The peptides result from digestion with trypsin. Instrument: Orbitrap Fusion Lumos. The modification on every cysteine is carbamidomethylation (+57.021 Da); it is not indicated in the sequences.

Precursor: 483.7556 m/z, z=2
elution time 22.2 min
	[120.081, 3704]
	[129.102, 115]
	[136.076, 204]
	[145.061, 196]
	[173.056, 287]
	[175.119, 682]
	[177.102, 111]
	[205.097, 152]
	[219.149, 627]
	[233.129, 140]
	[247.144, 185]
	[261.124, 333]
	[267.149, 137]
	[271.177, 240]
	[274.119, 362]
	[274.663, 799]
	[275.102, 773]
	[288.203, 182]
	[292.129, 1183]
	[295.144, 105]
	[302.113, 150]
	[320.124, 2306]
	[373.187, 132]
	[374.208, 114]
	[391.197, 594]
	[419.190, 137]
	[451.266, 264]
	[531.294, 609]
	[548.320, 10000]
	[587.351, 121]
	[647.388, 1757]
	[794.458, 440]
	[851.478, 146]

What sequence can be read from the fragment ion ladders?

With m/z 483.7556 and charge 2+, the precursor has a neutral mass of 965.497 Da.

The y-ion series, read from the C-terminus, with a start of 19.018 (water plus a proton):
y1 175.119: +156.101 = R
y2 288.203: +113.084 = L/I
y3 451.266: +163.063 = Y
y4 548.320: +97.054 = P
y5 647.388: +99.068 = V
y6 794.458: +147.070 = F
y7 851.478: +57.020 = G
Going from the last y ion to the whole peptide (MH+): 115.03 = possibly D

b series | from N-terminus | start H+ (1.007):
b2 173.056: +172.049 = perhaps D + G (order unknown)
b3 320.124: +147.068 = F
b4 419.190: +99.066 = V

That gives <gap 115.03>GFVPYLR; these steps do not settle the rest. Read L as L or I.

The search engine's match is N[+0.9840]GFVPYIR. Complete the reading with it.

115.03 Da is N[+0.9840], whose residues add up to 115.027.
Total: 965.497 Da calculated, 965.497 Da from the precursor.

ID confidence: near certain, 99%
Annotation: {"175.12": "y1", "288.20": "y2", "451.27": "y3", "548.32": "y4", "274.66": "y4^2", "647.39": "y5", "794.46": "y6", "851.48": "y7", "173.06": "b2", "320.12": "b3", "419.19": "b4", "271.18": "y2-NH3", "531.29": "y4-NH3", "302.11": "b3-H2O", "145.06": "a2", "292.13": "a3", "391.20": "a4", "177.10": "internal GF-CO", "205.10": "internal GF", "219.15": "internal FV-CO", "233.13": "internal PY-CO", "247.14": "internal FV", "261.12": "internal PY", "374.21": "internal PYI", "120.08": "Imm-F", "136.08": "Imm-Y"}